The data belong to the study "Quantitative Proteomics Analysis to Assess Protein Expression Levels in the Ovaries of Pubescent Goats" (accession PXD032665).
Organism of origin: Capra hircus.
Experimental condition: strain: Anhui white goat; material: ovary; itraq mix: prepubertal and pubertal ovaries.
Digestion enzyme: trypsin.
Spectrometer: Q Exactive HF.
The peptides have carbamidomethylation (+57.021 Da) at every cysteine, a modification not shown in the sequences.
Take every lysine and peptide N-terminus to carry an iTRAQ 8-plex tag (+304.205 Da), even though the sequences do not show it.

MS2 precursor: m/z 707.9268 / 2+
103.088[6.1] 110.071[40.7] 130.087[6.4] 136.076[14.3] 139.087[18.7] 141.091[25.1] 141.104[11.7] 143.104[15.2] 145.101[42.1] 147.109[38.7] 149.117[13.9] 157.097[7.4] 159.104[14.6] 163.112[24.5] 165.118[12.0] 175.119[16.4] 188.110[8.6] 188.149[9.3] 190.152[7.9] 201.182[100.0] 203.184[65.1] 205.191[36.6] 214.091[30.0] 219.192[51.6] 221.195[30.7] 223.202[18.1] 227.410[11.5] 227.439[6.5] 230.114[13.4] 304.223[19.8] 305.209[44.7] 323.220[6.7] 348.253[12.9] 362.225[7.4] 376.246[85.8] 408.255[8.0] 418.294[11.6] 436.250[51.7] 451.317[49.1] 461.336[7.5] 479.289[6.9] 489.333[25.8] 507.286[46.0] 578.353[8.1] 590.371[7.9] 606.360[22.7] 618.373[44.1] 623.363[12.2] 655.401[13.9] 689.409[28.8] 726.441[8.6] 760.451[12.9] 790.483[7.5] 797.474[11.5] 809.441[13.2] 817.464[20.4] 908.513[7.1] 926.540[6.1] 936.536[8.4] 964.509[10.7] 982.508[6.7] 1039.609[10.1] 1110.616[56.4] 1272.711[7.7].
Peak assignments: y1 at 451.317 | y3 at 655.401 | y4 at 726.441 | y5 at 797.474 | y6 at 926.540 | y7 at 1039.609 | b1 at 376.246 | b2 at 489.333 | b3 at 618.373 | b4 at 689.409 | b5 at 760.451 | b6 at 817.464 | y6-18 at 908.513 | a1 at 348.253 | a2 at 461.336 | a3 at 590.371 | intact tag at 305.209
First choice: ALEAAGFK - firm, 99%
Modifications: only the fixed ones
Elemental formula: C51[13C]14H107N15[15N]2O17
Cleavages seen: 7 of 7